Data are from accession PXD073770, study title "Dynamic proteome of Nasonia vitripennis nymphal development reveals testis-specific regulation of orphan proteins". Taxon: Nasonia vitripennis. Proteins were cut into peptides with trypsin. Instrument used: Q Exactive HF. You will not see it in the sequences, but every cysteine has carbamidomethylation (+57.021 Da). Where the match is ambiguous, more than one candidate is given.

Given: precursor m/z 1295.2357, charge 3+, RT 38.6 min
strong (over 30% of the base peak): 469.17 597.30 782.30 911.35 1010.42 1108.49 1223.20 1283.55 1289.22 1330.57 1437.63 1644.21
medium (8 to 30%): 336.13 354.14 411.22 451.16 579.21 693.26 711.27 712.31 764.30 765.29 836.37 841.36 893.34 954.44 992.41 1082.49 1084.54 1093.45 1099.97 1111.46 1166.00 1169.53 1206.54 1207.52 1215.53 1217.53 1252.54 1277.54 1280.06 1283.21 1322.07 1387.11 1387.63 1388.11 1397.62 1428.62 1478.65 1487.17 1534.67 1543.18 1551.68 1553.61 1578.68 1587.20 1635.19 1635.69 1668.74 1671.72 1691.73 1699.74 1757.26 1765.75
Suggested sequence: ESHDQNAEVTITEVDSTQNNHHNNSGAIEDGEYTK, probability 0.99
Monoisotopic mass: 3882.6801 Da; Intensity explained: 81%; Bonds covered: 23 of 34; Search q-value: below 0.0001; Protein: LIM zinc-binding domain-containing protein (A0A7M7Q557); Species: Nasonia vitripennis; Precursor neutral mass: 3882.685 Da; Stretches of unproven order: E1-S2, Q5-N6, S16-N20, G26-A27, G31-E32, Y33-K35
Fragment annotation: 336.13: b3-H2O, 354.14: b3, 411.22: y3, 451.16: b4-H2O, 469.17: b4, 579.21: b5-H2O, 693.26: b6-H2O, 711.27: b6, 712.31: y6, 764.30: b7-H2O, 765.29: b7-NH3, 782.30: b7, 836.37: y15 2+, 841.36: y7, 893.34: b8-H2O, 911.35: b8, 954.44: y8, 992.41: b9-H2O, 1010.42: b9, 1082.49: y10, 1093.45: b10-H2O, 1099.97: y20-NH3 2+, 1108.49: y20 2+, 1111.46: b10, 1166.00: y21 2+, 1169.53: y11, 1206.54: b11-H2O, 1207.52: b11-NH3, 1215.53: y22 2+, 1223.20: y33 3+, 1280.06: y23 2+, 1289.22: prec-H2O 3+, 1322.07: y24-NH3 2+, 1330.57: y24 2+, 1387.11: y25 2+, 1397.62: y13, 1428.62: y26-H2O 2+, 1437.63: y26 2+, 1478.65: y27-NH3 2+, 1487.17: y27 2+, 1534.67: y14, 1543.18: y28-NH3 2+, 1551.68: y28 2+, 1578.68: y29-NH3 2+, 1587.20: y29 2+, 1635.19: b30-H2O 2+, 1635.69: b30-NH3 2+, 1644.21: b30 2+, 1668.74: b15, 1671.72: y15, 1699.74: y31-NH3 2+, 1757.26: y32-NH3 2+, 1765.75: y32 2+